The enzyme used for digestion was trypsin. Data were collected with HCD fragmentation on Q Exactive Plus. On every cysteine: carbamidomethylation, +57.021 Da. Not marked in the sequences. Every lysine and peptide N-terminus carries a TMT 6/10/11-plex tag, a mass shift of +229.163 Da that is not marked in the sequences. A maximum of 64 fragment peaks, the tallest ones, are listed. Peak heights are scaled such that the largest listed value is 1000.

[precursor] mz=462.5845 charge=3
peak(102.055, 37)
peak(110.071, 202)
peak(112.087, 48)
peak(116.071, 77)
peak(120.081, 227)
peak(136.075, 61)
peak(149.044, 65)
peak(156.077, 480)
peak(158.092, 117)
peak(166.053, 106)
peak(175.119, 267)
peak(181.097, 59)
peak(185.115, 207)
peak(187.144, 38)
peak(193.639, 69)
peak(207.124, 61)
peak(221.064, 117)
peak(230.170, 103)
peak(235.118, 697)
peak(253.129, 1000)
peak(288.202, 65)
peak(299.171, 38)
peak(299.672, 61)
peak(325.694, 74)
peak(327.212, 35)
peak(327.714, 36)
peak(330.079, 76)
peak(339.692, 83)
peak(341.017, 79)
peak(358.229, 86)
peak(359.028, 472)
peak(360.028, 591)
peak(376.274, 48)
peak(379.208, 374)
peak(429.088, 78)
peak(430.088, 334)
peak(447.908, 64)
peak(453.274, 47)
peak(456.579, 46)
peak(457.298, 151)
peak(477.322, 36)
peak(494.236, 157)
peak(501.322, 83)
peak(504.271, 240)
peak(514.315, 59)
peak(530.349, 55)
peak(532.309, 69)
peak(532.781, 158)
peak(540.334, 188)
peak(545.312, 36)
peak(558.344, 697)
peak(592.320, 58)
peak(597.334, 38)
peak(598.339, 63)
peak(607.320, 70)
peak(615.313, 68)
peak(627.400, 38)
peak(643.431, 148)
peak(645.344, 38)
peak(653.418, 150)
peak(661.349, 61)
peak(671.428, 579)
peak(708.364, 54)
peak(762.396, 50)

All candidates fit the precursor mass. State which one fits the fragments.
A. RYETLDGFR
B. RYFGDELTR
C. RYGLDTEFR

Option A: RYETLDGFR. Matching the b and y ions to the spectrum gives 9 for A, 2 for B and 3 for C.

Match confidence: near certain
Annotated peaks:
175.119,y1
379.208,y3
494.236,y4
607.320,y5
708.364,y6
193.639,b1++
339.692,b3++
504.271,b6++
532.781,b7++
158.092,y1-NH3
532.309,b2-NH3
661.349,b3-NH3
762.396,b4-NH3
456.579,precursor-H2O+++
102.055,imm E
112.087,imm R-NH3
120.081,imm F
136.075,imm Y
230.170,cleaved tag